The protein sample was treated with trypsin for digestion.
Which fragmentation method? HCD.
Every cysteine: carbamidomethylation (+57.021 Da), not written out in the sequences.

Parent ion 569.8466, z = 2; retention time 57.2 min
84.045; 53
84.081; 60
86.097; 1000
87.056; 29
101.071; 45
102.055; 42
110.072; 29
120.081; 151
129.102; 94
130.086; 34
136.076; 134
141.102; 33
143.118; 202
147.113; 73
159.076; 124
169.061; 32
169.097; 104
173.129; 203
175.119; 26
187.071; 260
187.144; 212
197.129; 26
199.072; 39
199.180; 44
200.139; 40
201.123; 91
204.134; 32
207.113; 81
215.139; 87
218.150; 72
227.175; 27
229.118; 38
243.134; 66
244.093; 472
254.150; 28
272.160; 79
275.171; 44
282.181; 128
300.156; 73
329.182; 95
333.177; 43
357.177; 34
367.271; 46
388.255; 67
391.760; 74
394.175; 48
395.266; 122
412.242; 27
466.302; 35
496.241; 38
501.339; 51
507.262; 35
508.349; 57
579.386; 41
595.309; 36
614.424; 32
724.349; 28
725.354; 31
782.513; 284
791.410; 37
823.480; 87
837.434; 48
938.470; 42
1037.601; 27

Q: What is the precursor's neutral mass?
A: 1137.679 Da, obtained as 2 × (m/z − 1.00728).

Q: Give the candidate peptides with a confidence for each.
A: DAGIPAIILAGK 99%

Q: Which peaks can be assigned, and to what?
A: 84.08 is Imm-K-NH3, 86.10 is Imm-L/I, 129.10 is y1-H2O, 130.09 is y1-NH3, 141.10 is PA-CO internal, 147.11 is y1, 159.08 is a2, 169.06 is b2-H2O, 169.10 is PA internal, 187.07 is b2, 199.18 is II-CO internal, 204.13 is y2, 227.18 is II internal, 244.09 is b3, 275.17 is y3, 282.18 is IPA internal, 329.18 is a4, 357.18 is b4, 388.26 is y4, 391.76 is y8++, 395.27 is IPAI internal, 501.34 is y5, 508.35 is PAIIL internal, 579.39 is PAIILA internal, 614.42 is y6, 782.51 is y8